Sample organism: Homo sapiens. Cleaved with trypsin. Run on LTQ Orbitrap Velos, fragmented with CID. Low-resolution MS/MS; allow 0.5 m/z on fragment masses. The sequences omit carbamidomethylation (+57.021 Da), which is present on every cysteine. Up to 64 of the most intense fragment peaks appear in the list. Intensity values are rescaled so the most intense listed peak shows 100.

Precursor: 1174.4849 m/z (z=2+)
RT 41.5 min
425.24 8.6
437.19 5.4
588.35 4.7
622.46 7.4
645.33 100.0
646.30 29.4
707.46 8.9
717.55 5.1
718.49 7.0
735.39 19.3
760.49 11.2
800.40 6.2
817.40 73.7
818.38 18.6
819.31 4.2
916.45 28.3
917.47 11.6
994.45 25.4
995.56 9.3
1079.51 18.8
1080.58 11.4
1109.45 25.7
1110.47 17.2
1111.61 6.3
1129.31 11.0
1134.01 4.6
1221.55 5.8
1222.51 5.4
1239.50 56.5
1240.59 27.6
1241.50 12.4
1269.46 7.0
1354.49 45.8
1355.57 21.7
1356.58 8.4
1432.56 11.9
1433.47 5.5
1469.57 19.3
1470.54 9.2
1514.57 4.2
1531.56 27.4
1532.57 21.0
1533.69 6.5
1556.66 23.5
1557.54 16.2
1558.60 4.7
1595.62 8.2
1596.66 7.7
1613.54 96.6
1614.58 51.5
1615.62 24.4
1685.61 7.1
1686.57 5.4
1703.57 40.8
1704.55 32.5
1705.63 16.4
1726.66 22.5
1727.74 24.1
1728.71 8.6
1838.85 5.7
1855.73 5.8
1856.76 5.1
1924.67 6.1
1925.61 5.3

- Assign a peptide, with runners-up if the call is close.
  - GKFCEIGSDDCYVGDGYSYR [98%]

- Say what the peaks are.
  {"y3": 425.24, "y4": 588.35, "y5": 645.33, "y6": 760.49, "y7": 817.40, "y8": 916.45, "y9": 1079.51, "y10": 1239.50, "y11": 1354.49, "y12": 1469.57, "y13": 1556.66, "y14": 1613.54, "y15": 1726.66, "y16": 1855.73, "b5": 622.46, "b6": 735.39, "b9": 994.45, "b10": 1109.45, "b11": 1269.46, "b12": 1432.56, "b13": 1531.56, "b15": 1703.57, "y7-NH3": 800.40, "y10-H2O": 1221.55, "y14-H2O": 1595.62, "y16-NH3": 1838.85, "b6-NH3": 718.49, "b13-NH3": 1514.57, "b15-H2O": 1685.61, "a6": 707.46, "y5+i": 646.30, "y7+i": 818.38, "y8+i": 917.47, "b9+i": 995.56, "y9+i": 1080.58, "b10+i": 1110.47, "y10+i": 1240.59, "y11+i": 1355.57, "b12+i": 1433.47, "y12+i": 1470.54, "b13+i": 1532.57, "y13+i": 1557.54, "y14+i": 1614.58, "b15+i": 1704.55, "y15+i": 1727.74, "y16+i": 1856.76}

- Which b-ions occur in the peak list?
  b5, b6, b9, b10, b11, b12, b13 and b15.

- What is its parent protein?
  Factor VII-activating protease (HABP2, Q14520), residues 184 to 203.

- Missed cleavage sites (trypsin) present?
  1, on the C-terminal side of K2.